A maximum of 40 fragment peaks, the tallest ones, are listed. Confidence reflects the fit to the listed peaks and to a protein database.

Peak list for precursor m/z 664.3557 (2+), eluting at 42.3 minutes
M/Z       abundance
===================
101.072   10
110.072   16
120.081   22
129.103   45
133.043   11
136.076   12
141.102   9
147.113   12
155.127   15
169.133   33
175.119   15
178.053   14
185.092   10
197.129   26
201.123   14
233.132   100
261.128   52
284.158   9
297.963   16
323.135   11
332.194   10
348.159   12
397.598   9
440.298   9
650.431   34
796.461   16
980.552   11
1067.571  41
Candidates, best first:
1. M[Oxidation]LSASGDPISVVK[Label:13C(6)15N(2)]: more likely than not, 75%
2. none of these: less likely, 25%
Fragment assignments: 233.132: a2, 261.128: b2, 1067.571: y11, 650.431: y6, 197.129: b2-CH4SO, 155.127: y1, 201.123: LS internal, 348.159: b3, 980.552: y10, 284.158: b3-CH4SO, 440.298: y4

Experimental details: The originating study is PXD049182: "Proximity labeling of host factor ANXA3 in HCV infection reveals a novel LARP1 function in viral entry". The sample: organism: Homo sapiens; hepatitis C virus; strain: Huh7.5; material: cell lysate streptavidin pull-down; extract: biotinylated proteins, streptavidin enrichment, in-gel trypsin digest. Digestion: trypsin. Spectra were acquired by HCD fragmentation; the instrument was Q Exactive.